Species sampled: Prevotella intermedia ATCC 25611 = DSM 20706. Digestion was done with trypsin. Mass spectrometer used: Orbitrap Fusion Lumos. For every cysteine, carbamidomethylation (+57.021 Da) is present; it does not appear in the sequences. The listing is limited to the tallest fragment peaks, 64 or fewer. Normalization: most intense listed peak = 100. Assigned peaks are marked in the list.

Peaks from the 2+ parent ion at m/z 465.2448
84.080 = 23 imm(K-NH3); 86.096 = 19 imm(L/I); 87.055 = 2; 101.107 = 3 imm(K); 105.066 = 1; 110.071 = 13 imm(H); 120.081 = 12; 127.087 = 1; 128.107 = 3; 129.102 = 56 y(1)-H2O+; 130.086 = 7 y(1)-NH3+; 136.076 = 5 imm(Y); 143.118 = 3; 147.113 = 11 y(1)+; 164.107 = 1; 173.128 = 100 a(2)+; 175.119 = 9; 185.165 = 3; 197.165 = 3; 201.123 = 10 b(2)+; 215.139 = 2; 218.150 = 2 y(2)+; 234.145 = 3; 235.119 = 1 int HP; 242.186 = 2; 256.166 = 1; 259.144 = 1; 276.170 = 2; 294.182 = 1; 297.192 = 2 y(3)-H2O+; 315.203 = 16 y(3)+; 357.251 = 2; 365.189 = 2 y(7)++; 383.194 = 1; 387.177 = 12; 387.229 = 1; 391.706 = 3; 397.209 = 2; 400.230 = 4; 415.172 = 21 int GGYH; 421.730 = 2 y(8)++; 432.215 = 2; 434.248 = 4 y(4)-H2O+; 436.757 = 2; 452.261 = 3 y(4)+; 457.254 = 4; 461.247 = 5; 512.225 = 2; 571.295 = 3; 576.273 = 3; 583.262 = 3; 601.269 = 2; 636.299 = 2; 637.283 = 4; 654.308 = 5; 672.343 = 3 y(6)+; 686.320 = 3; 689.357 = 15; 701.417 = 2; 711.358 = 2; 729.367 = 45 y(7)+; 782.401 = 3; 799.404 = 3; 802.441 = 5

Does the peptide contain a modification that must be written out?
No, nothing to report.

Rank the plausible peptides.
* SIGGYHPAK (99%)
Looks chimeric with: KLDNPANR, 2+, precursor 464.25. Ions: 175.119 = y(1)+, 242.186 = b(2)+, 457.254 = y(4)+, 571.295 = y(5)+, 686.320 = y(6)+, 799.404 = y(7)+